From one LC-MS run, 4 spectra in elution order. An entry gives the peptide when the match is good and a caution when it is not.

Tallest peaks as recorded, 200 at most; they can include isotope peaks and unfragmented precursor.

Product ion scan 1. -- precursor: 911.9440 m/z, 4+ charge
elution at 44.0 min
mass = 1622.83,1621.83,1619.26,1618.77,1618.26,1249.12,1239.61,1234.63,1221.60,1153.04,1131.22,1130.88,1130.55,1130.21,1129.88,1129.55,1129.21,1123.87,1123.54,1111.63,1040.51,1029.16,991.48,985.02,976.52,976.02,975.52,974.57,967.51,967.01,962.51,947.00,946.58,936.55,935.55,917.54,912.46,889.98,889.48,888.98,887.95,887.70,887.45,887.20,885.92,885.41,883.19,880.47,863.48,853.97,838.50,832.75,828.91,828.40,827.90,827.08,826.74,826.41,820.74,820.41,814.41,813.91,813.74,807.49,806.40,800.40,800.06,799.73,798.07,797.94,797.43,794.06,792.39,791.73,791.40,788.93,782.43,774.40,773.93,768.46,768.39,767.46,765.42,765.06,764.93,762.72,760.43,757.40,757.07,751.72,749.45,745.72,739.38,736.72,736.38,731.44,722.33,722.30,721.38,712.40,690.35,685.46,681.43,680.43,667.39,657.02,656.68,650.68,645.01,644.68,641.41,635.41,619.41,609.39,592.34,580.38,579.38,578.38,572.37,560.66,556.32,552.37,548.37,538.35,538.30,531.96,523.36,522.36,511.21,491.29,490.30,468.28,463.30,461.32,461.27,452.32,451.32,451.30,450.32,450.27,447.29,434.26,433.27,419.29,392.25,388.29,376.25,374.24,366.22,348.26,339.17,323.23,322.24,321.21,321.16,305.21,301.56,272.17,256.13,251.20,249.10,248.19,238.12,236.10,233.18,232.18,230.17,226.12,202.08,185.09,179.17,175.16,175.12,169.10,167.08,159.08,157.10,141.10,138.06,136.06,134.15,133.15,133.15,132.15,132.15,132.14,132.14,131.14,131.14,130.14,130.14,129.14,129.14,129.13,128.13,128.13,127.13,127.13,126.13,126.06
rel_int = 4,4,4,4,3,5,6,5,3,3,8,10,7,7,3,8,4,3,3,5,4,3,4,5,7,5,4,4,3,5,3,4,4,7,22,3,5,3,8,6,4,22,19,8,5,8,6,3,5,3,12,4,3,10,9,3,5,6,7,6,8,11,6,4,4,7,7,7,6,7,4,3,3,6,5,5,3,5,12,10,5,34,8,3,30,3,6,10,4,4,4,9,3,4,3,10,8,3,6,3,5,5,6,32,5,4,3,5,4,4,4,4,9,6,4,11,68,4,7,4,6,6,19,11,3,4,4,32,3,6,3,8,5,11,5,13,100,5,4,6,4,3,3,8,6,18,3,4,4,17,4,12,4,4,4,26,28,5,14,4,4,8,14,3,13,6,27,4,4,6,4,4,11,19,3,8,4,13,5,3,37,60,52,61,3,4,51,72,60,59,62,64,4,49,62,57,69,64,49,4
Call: (tmtpro)-RPTPAFHSSRTSLAGDTS(ph)NSSS(ph)PASTGAK(tmtpro) picked at isotope +1
ID confidence: 0.10
Alternative assignments: (tmtpro)-RPTPAFHSSRTSLAGDTSNS(ph)SS(ph)PASTGAK(tmtpro) picked at isotope +1 (0.10); (tmtpro)-RPTPAFHSSRTSLAGDTSNSS(ph)S(ph)PASTGAK(tmtpro) picked at isotope +1 (0.10); (tmtpro)-RPTPAFHSSRTSLAGDT(ph)SNSSS(ph)PASTGAK(tmtpro) picked at isotope +1 (0.10)
The peaks do not settle the modification site.
Marked peaks, taking the likeliest candidate:
- 451.32: y1
- 131.14: reporter
- 127.13: reporter
- 579.38: y3
- 129.14: reporter
- 127.13: reporter
- 130.14: reporter
- 128.13: reporter
- 132.15: reporter
- 131.14: reporter
- 133.15: reporter
- 130.14: reporter
- 128.13: reporter
- 133.15: reporter
- 132.14: reporter
- 126.13: reporter
- 129.13: reporter
- 134.15: reporter
- 767.46: y5
- 680.43: y4
- 522.36: y2
- 305.21: whole tag
- 887.70: parent-H3PO4 4+ iso2
- 935.55: y7
- 887.45: parent-H3PO4 4+ iso1
- 256.13: internal-PAS
- 238.12: internal-PAS-H2O
- 452.32: y1 iso1
- 838.50: y6
- 580.38: y3 iso1
- 461.32: b1
- 768.46: y5 iso1
- 468.28: y7 2+
- 887.20: parent-H3PO4 4+
- 936.55: y7 iso1
- 556.32: b7 2+
- 681.43: y4 iso1
- 1111.63: b7
- 863.48: b13-NH3 2+
- 985.02: b16-NH3 2+
- 946.58: a6
- 321.21: b3-H2O 2+
- 974.57: b6
- 887.95: parent-H3PO4 4+ iso3
- 129.14: reporter
- 523.36: y2 iso1
- 641.41: b3-H2O
- 132.14: reporter
- 749.45: y5-H2O
- 712.40: b10-H2O 2+
- 132.15: reporter
- 917.54: y7-H2O

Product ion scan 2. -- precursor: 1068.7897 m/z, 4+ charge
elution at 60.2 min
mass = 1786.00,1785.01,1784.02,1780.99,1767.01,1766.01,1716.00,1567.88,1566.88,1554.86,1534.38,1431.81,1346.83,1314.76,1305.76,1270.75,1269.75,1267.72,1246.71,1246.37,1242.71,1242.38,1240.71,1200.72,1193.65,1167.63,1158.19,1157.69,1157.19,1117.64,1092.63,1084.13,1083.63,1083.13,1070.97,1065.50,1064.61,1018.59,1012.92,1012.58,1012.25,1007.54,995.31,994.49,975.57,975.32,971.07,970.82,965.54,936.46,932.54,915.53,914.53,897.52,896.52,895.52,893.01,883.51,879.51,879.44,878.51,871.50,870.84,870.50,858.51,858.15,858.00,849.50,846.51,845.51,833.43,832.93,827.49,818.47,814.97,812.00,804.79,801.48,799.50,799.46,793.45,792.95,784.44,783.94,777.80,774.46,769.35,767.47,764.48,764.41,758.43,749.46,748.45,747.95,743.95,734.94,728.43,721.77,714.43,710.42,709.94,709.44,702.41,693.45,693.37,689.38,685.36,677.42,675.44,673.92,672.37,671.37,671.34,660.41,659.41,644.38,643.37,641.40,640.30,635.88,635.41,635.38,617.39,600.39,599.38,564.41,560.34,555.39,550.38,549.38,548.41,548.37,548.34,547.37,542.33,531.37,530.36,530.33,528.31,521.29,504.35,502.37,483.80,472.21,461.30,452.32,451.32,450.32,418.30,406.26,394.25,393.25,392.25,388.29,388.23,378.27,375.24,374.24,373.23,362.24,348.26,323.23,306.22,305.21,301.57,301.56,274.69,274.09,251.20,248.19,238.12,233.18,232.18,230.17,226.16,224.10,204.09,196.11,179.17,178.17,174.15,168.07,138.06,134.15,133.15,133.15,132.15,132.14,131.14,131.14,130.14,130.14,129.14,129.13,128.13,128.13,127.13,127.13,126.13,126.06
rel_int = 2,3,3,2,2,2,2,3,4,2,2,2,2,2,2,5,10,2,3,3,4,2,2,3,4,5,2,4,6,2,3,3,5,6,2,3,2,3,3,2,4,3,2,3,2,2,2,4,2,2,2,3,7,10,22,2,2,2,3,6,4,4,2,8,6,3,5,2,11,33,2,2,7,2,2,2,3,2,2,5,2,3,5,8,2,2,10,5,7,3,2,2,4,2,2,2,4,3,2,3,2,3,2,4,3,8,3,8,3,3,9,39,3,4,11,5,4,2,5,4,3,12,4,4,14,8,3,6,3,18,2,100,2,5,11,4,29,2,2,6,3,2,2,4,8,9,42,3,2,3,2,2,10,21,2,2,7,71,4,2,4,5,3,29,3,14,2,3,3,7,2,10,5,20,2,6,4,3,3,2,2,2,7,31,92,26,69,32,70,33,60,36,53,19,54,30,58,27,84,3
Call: (tmtpro)-AAPPASPVPPSPLSSSSSSSGASQC(cam)AEEDVDYSALEK(tmtpro) picked at isotope +1
ID confidence: 0.55
Marked peaks:
- 133.15: reporter
- 126.13: reporter
- 374.24: y4-NH3 2+
- 131.14: reporter
- 132.15: reporter
- 130.14: reporter
- 127.13: reporter
- 128.13: reporter
- 129.14: reporter
- 451.32: y1
- 130.14: reporter
- 131.14: reporter
- 132.14: reporter
- 134.15: reporter
- 128.13: reporter
- 305.21: whole tag
- 127.13: reporter
- 133.15: reporter
- 896.52: b7
- 129.13: reporter
- 897.52: b7 iso1
- 452.32: y1 iso1
- 764.48: y4
- 799.46: b6
- 878.51: b7-H2O
- 693.45: y3
- 348.26: a1
- 675.44: y3-H2O
- 306.22: whole tag iso1
- 879.51: b7-H2O iso1
- 1092.63: b9
- 641.40: b4

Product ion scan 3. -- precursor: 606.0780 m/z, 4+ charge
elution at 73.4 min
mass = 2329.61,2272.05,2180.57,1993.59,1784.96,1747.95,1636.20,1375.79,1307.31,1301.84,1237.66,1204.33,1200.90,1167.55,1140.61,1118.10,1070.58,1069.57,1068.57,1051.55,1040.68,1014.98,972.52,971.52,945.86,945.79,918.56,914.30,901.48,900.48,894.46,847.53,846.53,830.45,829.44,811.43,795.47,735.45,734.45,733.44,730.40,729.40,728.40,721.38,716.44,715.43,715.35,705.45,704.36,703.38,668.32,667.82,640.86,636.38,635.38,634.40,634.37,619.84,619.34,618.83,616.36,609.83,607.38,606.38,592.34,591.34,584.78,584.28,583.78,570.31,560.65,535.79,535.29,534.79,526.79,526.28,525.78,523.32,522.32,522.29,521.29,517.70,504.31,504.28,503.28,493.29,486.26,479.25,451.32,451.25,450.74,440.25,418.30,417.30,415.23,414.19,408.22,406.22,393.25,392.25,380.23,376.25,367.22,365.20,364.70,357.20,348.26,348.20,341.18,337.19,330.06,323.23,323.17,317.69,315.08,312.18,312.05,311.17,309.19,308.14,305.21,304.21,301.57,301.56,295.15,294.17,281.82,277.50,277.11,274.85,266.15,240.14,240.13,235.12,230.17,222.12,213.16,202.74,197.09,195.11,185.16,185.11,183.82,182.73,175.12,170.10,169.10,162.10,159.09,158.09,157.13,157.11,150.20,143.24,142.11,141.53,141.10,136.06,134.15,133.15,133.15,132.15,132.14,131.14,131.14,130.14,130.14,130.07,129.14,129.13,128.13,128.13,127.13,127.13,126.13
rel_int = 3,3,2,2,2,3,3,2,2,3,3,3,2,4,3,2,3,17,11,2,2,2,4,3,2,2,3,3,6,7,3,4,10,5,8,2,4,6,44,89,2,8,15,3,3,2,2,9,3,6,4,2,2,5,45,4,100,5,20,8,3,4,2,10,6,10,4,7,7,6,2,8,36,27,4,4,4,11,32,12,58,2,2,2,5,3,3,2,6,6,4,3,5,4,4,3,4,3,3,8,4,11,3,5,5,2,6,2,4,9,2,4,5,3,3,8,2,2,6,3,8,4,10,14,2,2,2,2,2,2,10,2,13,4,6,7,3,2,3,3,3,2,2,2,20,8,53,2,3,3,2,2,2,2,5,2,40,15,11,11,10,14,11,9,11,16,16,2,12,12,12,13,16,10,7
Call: (tmtpro)-SELVLAPAPAPAATHS(ph)PLHR picked at isotope +2
ID confidence: 0.99
Marked peaks:
- 634.37: b3
- 733.44: b4
- 521.29: b2
- 169.10: internal-AP
- 635.38: b3 iso1
- 734.45: b4 iso1
- 141.10: internal-AP-CO
- 535.29: y10-H3PO4 2+ iso1
- 522.32: y4
- 534.79: y10-H3PO4 2+
- 619.34: y12-H3PO4 2+ iso1
- 175.12: y1
- 1069.57: y10-H3PO4 iso1
- 130.14: reporter
- 127.13: reporter
- 130.14: reporter
- 728.40: y6-H3PO4
- 132.15: reporter
- 128.13: reporter
- 240.13: internal-APA
- 129.13: reporter
- 128.13: reporter
- 129.14: reporter
- 522.29: b2 iso1
- 132.14: reporter
- 133.15: reporter
- 1068.57: y10-H3PO4
- 134.15: reporter
- 523.32: y4 iso1
- 131.14: reporter
- 591.34: y5-H3PO4
- 266.15: internal-PAP
- 846.53: b5
- 127.13: reporter
- 133.15: reporter
- 337.19: internal-APAP
- 131.14: reporter
- 705.45: a4
- 618.83: y12-H3PO4 2+
- 829.44: y7-H3PO4
- 535.79: y10-H3PO4 2+ iso2
- 312.18: y2
- 392.25: b1
- 305.21: whole tag
- 729.40: y6-H3PO4 iso1
- 170.10: internal-AP iso1
- 900.48: y8-H3PO4
- 126.13: reporter
- 584.28: y10 2+ iso1
- 583.78: y10 2+
- 735.45: b4 iso2
- 592.34: y5-H3PO4 iso1
- 901.48: y8-H3PO4 iso1
- 451.25: y8-H3PO4 2+ iso1
- 570.31: y11-H3PO4 2+
- 365.20: y6-H3PO4 2+ iso1
- 636.38: b3 iso2
- 142.11: internal-AP-CO iso1
- 619.84: y12-H3PO4 2+ iso2
- 364.70: y6-H3PO4 2+
- 503.28: b2-H2O
- 830.45: y7-H3PO4 iso1
- 408.22: internal-PAPAA
- 584.78: y10 2+ iso2
- 847.53: b5 iso1
- 972.52: y9-H3PO4 iso1
- 341.18: internal-PAAT
- 450.74: y8-H3PO4 2+
- 415.23: y7-H3PO4 2+
- 668.32: y12 2+ iso1
- 616.36: b3-H2O
- 971.52: y9-H3PO4
- 185.16: internal-LV-CO
- 1070.58: y10-H3PO4 iso2
- 486.26: y9-H3PO4 2+
- 393.25: b1 iso1
- 158.09: y1-NH3
- 493.29: a2
- 213.16: internal-LV
- 716.44: b4-H2O iso1
- 311.17: internal-APAA
- 730.40: y6-H3PO4 iso2
- 294.17: y2-H2O
- 504.31: y4-H2O
- 348.20: internal-PLH
- 715.43: b4-H2O
- 504.28: b2-H2O iso1
- 667.82: y12 2+
- 295.15: y2-NH3
- 157.11: y1-H2O

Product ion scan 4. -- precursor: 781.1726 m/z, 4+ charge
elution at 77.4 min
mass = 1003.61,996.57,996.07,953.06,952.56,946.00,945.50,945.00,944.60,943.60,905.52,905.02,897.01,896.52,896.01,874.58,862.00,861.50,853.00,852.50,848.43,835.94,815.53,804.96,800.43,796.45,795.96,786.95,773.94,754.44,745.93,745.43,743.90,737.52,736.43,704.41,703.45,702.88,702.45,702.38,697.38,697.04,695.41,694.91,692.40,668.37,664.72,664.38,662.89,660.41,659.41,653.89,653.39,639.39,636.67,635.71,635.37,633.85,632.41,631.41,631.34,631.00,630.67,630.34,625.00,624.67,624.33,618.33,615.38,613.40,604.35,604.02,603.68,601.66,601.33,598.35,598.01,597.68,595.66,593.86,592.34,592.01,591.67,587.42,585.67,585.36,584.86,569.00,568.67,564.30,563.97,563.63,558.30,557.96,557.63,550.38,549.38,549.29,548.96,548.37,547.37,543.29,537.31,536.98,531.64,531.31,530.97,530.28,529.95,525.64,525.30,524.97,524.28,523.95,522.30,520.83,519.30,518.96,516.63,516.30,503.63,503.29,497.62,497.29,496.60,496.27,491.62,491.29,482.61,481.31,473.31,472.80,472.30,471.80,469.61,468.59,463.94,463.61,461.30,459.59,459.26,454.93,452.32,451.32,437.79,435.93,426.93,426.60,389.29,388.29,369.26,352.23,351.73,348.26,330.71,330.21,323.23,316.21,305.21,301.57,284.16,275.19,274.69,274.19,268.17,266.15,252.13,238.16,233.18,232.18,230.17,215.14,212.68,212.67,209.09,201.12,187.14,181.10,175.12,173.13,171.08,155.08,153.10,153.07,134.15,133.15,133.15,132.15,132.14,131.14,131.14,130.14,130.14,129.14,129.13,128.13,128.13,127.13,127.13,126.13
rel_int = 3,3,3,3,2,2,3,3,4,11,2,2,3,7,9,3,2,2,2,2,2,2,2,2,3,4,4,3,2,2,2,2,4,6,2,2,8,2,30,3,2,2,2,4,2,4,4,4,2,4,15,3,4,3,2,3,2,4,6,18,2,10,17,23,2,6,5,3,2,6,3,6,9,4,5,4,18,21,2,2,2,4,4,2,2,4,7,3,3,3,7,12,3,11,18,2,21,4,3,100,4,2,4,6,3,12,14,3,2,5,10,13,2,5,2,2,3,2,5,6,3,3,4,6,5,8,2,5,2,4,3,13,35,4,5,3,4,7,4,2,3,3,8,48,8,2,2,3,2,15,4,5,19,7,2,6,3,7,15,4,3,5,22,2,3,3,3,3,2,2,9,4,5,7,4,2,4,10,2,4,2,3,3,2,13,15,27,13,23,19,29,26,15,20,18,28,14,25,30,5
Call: (tmtpro)-K(tmtpro)HS(ph)PQHTTTLSLSTLAT(ph)PK(tmtpro) picked at isotope +1
ID confidence: 0.80
Marked peaks:
- 548.37: y2
- 451.32: y1
- 472.30: b3-H3PO4 2+
- 702.45: y4-H3PO4
- 127.13: reporter
- 131.14: reporter
- 128.13: reporter
- 133.15: reporter
- 130.14: reporter
- 127.13: reporter
- 132.14: reporter
- 274.69: y2 2+
- 549.38: y2 iso1
- 129.14: reporter
- 131.14: reporter
- 351.73: y4-H3PO4 2+
- 129.13: reporter
- 631.41: y3-H3PO4
- 130.14: reporter
- 305.21: whole tag
- 133.15: reporter
- 128.13: reporter
- 472.80: b3-H3PO4 2+ iso1
- 134.15: reporter
- 132.15: reporter
- 943.60: b3-H3PO4
- 703.45: y4-H3PO4 iso1
- 452.32: y1 iso1
- 437.79: b2 2+
- 584.86: b5-H3PO4 2+
- 316.21: y3-H3PO4 2+
- 737.52: b1
- 632.41: y3-H3PO4 iso1
- 126.13: reporter
- 275.19: y2 2+ iso1
- 352.23: y4-H3PO4 2+ iso1
- 653.39: b6-H3PO4 2+
- 944.60: b3-H3PO4 iso1
- 743.90: b7-H2O 2+
- 187.14: internal-TL-CO
- 173.13: internal-LS-CO
- 633.85: b5 2+
- 215.14: internal-TL
- 585.36: b5-H3PO4 2+ iso1
- 369.26: b1 2+
- 945.50: b11-H2O 2+ iso1
- 653.89: b6-H3PO4 2+ iso1
- 702.38: b6 2+
- 874.58: b2
- 945.00: b11-H2O 2+
- 468.59: b6 3+
- 473.31: b3-H3PO4 2+ iso2
- 800.43: y4
- 1003.61: y7-H3PO4
- 550.38: y2 iso2
- 905.02: b11-H3PO4 2+
- 804.96: b9-H3PO4 2+
- 702.88: b6 2+ iso1
- 754.44: b8-H3PO4 2+
- 861.50: b10-H3PO4 2+
- 201.12: internal-LS
- 905.52: b11-H3PO4 2+ iso1
- 862.00: b10-H3PO4 2+ iso1
- 946.00: b11-H2O 2+ iso2
- 815.53: y5-H3PO4
- 520.83: b4-H3PO4 2+

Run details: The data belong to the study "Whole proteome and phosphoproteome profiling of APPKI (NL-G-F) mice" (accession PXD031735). Origin (species): Mus musculus. Brains lysed, digested, labeled with 16 TMT tags and pooled; basic pH RP fractionation, 95% phosphopeptide enrichment and 5% whole proteome; nano-LC 2.5 h (proteome) or 4 h (phospho) gradient on Q Exactive HF. The sample: material: brain. Cleaved with trypsin. Mass spectrometer Q Exactive HF, fragmentation HCD.